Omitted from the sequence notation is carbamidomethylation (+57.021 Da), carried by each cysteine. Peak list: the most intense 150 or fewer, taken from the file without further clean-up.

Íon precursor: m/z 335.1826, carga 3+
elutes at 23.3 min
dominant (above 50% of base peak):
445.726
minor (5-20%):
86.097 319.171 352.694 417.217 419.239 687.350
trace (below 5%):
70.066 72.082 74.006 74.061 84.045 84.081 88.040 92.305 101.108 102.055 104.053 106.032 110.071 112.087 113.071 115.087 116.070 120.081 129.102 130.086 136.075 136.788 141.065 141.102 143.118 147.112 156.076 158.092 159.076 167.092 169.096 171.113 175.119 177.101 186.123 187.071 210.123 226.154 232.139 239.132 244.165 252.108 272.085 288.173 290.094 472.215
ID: LGEERPFR
Assignment confidence: 99%
Modified residues: none | Calculated monoisotopic mass: 1002.5247 Da | Explained intensity: 83% | Backbone bonds with an ion: 6 of 7 | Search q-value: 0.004 | Residues whose order the peaks leave open: P6-F7
Interpreted peaks:
y_7^2	445.726
y_5^2	352.694
y_5-NH3	687.350
y_3	419.239
imm. L/I	86.097
y_6^2	417.217
y_4^2	288.173
y_1	175.119
internal-GEER	472.215
imm. F	120.081
a_2	143.118
internal-GE-CO	159.076
internal-GE	187.071
imm. P	70.066
y_1-NH3	158.092
y_3^2	210.123
b_2	171.113
imm. E	102.055
imm. R-NH3	112.087
imm. E-H2O	84.045

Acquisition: Enzyme: trypsin. Spectrometer: Q Exactive.